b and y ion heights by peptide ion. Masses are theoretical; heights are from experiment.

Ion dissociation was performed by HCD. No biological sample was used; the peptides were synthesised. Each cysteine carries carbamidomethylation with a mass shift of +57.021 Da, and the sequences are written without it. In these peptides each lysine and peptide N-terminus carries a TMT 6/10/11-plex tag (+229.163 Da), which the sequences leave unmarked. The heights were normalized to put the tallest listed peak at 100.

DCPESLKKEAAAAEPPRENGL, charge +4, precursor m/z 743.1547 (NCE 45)
345.197: 100 b1
782.416: 73 y7
505.228: 40 b2
592.337: 22 b9+++
731.323: 17 b4
663.375: 16 b12+++
639.695: 15 b11+++
685.363: 14 y6
616.016: 12 b10+++
687.054: 12 b13+++
818.355: 12 b5
644.852: 8 b7++
132.102: 7 y1
189.123: 7 y2
588.310: 7 y5
1195.607: 6 y12
931.439: 5 b6
1053.532: 5 y10
602.281: 4 b3
982.495: 4 y9
730.068: 3 b14+++
1124.569: 3 y11
1324.649: 3 y13

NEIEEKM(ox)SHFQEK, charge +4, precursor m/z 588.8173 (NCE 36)
633.377: 100 y3
376.276: 90 y1
505.318: 90 y2
780.445: 70 y4
601.345: 50 b6++
718.379: 50 b8++
503.615: 40 y8+++
754.918: 40 y8++
473.256: 30 b2
786.908: 30 b9++
459.256: 20 y5++
524.941: 20 b9+++
674.863: 20 b7++
715.382: 20 b4
586.340: 10 b3
844.425: 10 b5

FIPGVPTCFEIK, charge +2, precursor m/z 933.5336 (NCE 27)
490.323: 100 b2
1376.745: 51 y10
743.465: 38 b5
1123.602: 37 y7
377.239: 30 b1
688.876: 22 y10++
376.276: 12 y1
745.418: 10 y11++
489.360: 6 y2
562.305: 6 y7++
644.397: 5 b4
1489.829: 5 y11
618.402: 3 y3
1490.792: 3 b11
765.471: 2 y4
1279.692: 2 y9
587.375: 1 b3
1222.670: 1 y8

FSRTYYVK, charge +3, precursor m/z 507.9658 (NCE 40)
376.276: 100 y1
475.344: 76 y2
638.407: 52 y3
310.690: 17 b3++
801.471: 17 y4
377.239: 15 b1
464.271: 13 b2
524.277: 13 b6++
902.518: 12 y5
573.329: 9 y7++
573.811: 9 b7++
1047.546: 6 b6
361.213: 5 b4++
442.745: 5 b5++
884.483: 5 b5
1146.615: 5 b7
620.372: 3 b3
529.813: 1 y6++

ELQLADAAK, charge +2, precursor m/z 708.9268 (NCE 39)
376.276: 100 y1
359.213: 90 b1
600.355: 71 b3
518.350: 62 y3
472.297: 44 b2
899.504: 40 b6
713.440: 29 b4
704.414: 28 y5
447.313: 24 y2
633.377: 18 y4
1041.578: 17 b8
817.498: 16 y6
784.477: 11 b5
1058.641: 11 y8
970.541: 10 b7
945.557: 7 y7

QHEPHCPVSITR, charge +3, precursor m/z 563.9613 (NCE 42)
672.404: 100 y6
624.330: 85 b3
358.229: 50 b1
832.435: 46 y7
495.288: 42 b2
175.119: 37 y1
361.195: 32 b4++
476.283: 23 y4
312.669: 20 b3++
429.725: 19 b5++
248.147: 11 b2++
575.351: 11 y5
721.383: 9 b4
1066.546: 9 y9
276.167: 8 y2
389.251: 5 y3
969.493: 5 y8
509.740: 4 b6++

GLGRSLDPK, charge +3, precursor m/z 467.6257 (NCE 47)
473.328: 100 y2
376.276: 58 y1
400.276: 26 b2
287.192: 25 b1
307.203: 24 b4++
464.774: 24 b7++
457.297: 23 b3
700.430: 10 b5
350.719: 8 b5++
407.261: 7 b6++
701.440: 7 y4
237.168: 5 y2++
351.223: 5 y4++
588.355: 3 y3
813.514: 2 b6

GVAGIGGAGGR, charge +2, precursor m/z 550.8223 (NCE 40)
514.319: 100 b4
287.192: 70 b1
175.119: 68 y1
386.260: 65 b2
715.385: 52 y9
741.446: 50 b7
457.297: 38 b3
627.403: 36 b5
644.347: 32 y8
474.242: 31 y6
684.424: 24 b6
812.483: 21 b8
814.453: 16 y10
869.504: 14 b9
417.220: 12 y5
289.162: 10 y3
360.199: 9 y4
587.326: 9 y7
232.140: 6 y2